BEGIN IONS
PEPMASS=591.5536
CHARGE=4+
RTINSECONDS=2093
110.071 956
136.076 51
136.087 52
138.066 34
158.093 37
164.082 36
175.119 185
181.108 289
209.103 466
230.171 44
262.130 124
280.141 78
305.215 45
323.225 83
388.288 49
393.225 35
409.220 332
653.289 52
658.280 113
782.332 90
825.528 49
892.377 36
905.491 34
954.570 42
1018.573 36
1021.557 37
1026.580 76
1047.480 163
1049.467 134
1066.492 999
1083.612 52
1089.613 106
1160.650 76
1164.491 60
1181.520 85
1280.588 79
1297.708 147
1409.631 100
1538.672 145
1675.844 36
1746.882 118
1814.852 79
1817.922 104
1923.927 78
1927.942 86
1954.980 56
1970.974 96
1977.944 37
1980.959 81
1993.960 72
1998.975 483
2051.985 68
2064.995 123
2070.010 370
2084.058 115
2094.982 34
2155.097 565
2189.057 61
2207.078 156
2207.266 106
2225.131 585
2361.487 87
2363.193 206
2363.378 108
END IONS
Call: HAALK(+304.21)EEVDQREEDYAR [very high]
Modifications: a TMTpro tag on K5
Mass error: +0.6 ppm
Bonds covered: 12 of 16
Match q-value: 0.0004
Observed mass: 2362.185 Da
Peak identities:
y1: 175.119
y3: 409.220
y5: 653.289
y6: 782.332
y8: 1066.492
y9: 1181.520
y10: 1280.588
y11: 1409.631
y12: 1538.672
y13: 1970.974
y14: 2084.058
y15: 2155.097
b2: 209.103
b3: 280.141
b4: 393.225
b5: 825.528
b6: 954.570
b7: 1083.612
b9: 1297.708
b14: 1954.980
y1-NH3: 158.093
y8-NH3: 1049.467
y9-NH3: 1164.491
b3-H2O: 262.130
a2: 181.108
precursor: 2363.193
immonium H: 110.071
immonium Y: 136.076
intact tag: 305.215

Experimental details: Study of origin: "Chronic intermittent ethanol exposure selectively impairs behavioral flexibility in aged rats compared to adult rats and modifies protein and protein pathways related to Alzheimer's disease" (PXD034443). Sample from Rattus norvegicus. Sample details: material: hippocampus; time: young adult (8 weeks old at start); tmt mix: ethanol gavage and water gavage rats; fraction: 3. Protein cleavage by trypsin. Acquisition instrument: Q Exactive HF.